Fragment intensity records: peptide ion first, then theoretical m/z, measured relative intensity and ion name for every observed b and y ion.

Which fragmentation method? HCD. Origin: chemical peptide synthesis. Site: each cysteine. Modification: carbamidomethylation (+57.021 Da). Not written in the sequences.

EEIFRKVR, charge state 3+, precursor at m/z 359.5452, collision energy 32
175.119 26 y1
274.187 9 y2
279.695 17 y4^2
353.230 100 y5^2
402.282 20 y3
409.772 68 y6^2
474.293 16 y7^2

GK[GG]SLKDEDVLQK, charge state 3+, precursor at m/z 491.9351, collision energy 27
147.113 17 y1
275.171 10 y2
300.167 12 b2
372.206 4 b6^2
387.199 4 b3
388.255 19 y3
423.714 2 y7^2
436.727 4 b7^2
487.324 15 y4
487.761 25 y8^2
494.241 10 b8^2
500.283 4 b4
543.775 8 b9^2
544.303 12 y9^2
587.819 100 y10^2
600.317 2 b10^2
602.351 15 y5
708.888 19 y11^2
731.393 4 y6
846.420 12 y7
974.515 4 y8
987.474 2 b8
1086.543 4 b9

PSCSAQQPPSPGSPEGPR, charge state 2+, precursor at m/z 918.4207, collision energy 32
185.092 1 b2
329.193 6 y3
345.123 5 b3
432.155 5 b4
503.192 7 b5
539.270 6 y11^2
555.289 7 y5
631.250 13 b6
642.321 1 y6
699.342 1 y7
759.309 29 b7
796.395 18 y8
856.362 3 b8
883.427 3 y9
980.480 12 y10
1040.447 3 b10
1077.532 100 y11
1205.591 9 y12
1333.650 4 y13
1404.687 2 y14

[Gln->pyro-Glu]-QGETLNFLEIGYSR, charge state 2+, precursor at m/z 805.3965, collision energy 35
175.119 23 y1
262.151 25 y2
298.103 22 b3
399.151 74 b4
425.214 11 y3
482.236 88 y4
512.235 14 b5
595.320 62 y5
626.278 10 b6
724.362 63 y6
773.346 56 b7
837.446 65 y7
984.515 62 y8
1098.558 100 y9
1211.642 12 y10

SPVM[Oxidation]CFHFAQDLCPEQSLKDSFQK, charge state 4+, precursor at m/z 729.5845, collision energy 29
147.113 50 y1
185.092 55 b2
284.160 23 b3
431.196 9 b4
438.181 36 b7^2
509.272 27 y4
511.715 18 b8^2
540.788 18 y9^2
547.233 23 b9^2
605.309 9 y10^2
611.263 9 b10^2
624.299 27 y5
653.836 100 y11^2
668.776 82 b11^2
725.318 50 b12^2
726.681 9 y18^3
733.851 55 y12^2
752.394 32 y6
790.393 23 y13^2
805.333 14 b13^2
829.047 9 y20^3
847.906 23 y14^2
875.354 18 b7
878.059 32 y21^3
911.936 14 y15^2
947.454 23 y16^2
952.510 41 y8
1020.988 18 y17^2
1080.568 23 y9
1089.518 9 y18^2
1209.611 9 y10
1306.664 36 y11
1466.694 9 y12

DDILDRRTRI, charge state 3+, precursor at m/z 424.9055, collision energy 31
132.102 10 y1
231.061 13 b2
344.145 19 b3
351.230 100 y5^2
389.251 4 y3
408.744 4 y6^2
465.286 8 y7^2

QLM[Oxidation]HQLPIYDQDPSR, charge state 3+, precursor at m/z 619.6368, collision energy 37
175.119 11 y1
180.106 1 y3^2
242.150 2 b2
263.626 1 b4^2
327.655 7 b5^2
359.204 100 y3
384.197 5 b6^2
389.185 2 b3
432.723 4 b7^2
474.231 6 y4
526.244 13 b4
545.762 2 y9^2
602.289 21 y5
654.303 9 b5
717.316 18 y6
767.387 13 b6
880.380 26 y7
977.524 1 b8
993.464 5 y8
1090.516 8 y9
1140.587 1 b9

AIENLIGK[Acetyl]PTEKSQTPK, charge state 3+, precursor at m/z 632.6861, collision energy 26
185.128 19 b2
244.166 5 y2
314.171 4 b3
428.214 8 b4
508.275 16 y9^2
541.298 14 b5
560.304 1 y5
593.327 8 y10^2
621.838 91 y11^2
654.382 3 b6
678.380 100 y12^2
688.399 2 y6
734.922 21 y13^2
791.944 41 y14^2
856.465 62 y15^2
918.489 4 y8
1015.542 20 y9
1242.669 4 y11

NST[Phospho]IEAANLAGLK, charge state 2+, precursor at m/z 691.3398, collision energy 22
147.113 8 y1
202.082 10 b2
260.197 6 y2
317.218 10 y3
383.096 15 b3
388.255 4 y4
496.180 15 b4
615.382 12 y6
625.223 14 b5
634.318 8 y12^2
686.420 17 y7
696.260 5 b6
886.499 100 y9
999.583 17 y10
1065.461 4 b10
1180.597 8 y11

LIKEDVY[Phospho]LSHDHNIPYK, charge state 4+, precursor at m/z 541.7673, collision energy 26
147.113 6 y1
227.175 8 b2
386.211 3 y6^2
407.229 18 y3
408.544 1 y10^3
489.554 1 y11^3
510.904 1 b12^3
512.254 2 y8^2
522.576 7 y12^3
548.919 13 b13^3
555.770 9 y9^2
586.613 5 b14^3
599.340 6 b5
612.312 9 y10^2
634.356 2 y5
646.631 100 y15^3
684.326 58 y16^3
697.324 3 b11^2
733.827 19 y11^2
771.415 4 y6
783.361 3 y12^2
822.875 7 b13^2
840.875 6 y13^2
879.417 5 b14^2
905.396 8 y14^2
941.438 2 b7

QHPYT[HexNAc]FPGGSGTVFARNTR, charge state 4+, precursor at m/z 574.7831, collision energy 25
175.119 2 y1
266.125 45 b2
440.565 76 y13^3
489.588 2 y14^3
554.797 3 y10^2
583.307 8 y11^2
611.818 24 y12^2
660.344 100 y13^2
733.879 16 y14^2